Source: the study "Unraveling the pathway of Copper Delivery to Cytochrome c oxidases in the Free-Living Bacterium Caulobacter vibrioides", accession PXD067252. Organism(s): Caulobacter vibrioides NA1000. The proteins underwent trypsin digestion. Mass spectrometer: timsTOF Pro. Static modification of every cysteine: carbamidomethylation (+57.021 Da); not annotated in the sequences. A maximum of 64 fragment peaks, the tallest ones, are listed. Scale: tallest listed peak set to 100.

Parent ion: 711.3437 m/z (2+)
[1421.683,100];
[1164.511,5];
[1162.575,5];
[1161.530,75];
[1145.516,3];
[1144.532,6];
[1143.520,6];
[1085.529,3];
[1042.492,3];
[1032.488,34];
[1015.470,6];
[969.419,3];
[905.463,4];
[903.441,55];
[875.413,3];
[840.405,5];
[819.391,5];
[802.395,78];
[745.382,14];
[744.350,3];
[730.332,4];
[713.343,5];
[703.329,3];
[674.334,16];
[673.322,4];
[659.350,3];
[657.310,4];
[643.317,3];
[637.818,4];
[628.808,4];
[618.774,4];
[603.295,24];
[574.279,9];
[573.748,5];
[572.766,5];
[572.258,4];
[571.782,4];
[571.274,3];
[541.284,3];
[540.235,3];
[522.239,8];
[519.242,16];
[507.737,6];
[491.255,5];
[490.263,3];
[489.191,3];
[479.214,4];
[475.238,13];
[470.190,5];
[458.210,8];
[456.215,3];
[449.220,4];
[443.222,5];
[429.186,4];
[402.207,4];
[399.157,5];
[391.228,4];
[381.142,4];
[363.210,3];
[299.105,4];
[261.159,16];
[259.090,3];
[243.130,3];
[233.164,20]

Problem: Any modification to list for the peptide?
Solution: Modifications to report: none.

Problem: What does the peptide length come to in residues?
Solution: Length: 12 residues.

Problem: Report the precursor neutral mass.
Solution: Multiplying (m/z − 1.00728) by 2 gives a neutral mass of 1420.673 Da.

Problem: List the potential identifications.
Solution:
  FIEETGAAQHYR, secure

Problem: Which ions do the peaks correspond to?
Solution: a2 = 233.164 | int(EE) = 259.090 | b2 = 261.159 | int(QHY) = 429.186 | y8-H2O++ = 443.222 | y3-NH3 = 458.210 | y3 = 475.238 | y9-H2O++ = 507.737 | b4 = 519.242 | y10-H2O++ = 572.258 | y10-NH3++ = 572.766 | y4 = 603.295 | y11-H2O++ = 628.808 | y11++ = 637.818 | y5-NH3 = 657.310 | y5 = 674.334 | b7-H2O = 730.332 | y6 = 745.382 | y7 = 802.395 | b8 = 819.391 | y8 = 903.441 | y9-NH3 = 1015.470 | y9 = 1032.488 | y10-H2O = 1143.520 | y10-H2O isotope = 1144.532 | y10 = 1161.530 | p = 1421.683

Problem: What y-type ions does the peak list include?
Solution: y3, y4, y5, y6, y7, y8, y9, y10 and y11.

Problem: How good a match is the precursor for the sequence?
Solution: That is an error of -0.5 ppm, since the calculated m/z is 711.3440.

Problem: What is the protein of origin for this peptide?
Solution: 3-methylmercaptopropionyl-CoA dehydrogenase (CCNA_03504, A0A0H3CCF5), residues 431 to 442.

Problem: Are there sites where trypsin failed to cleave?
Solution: Zero.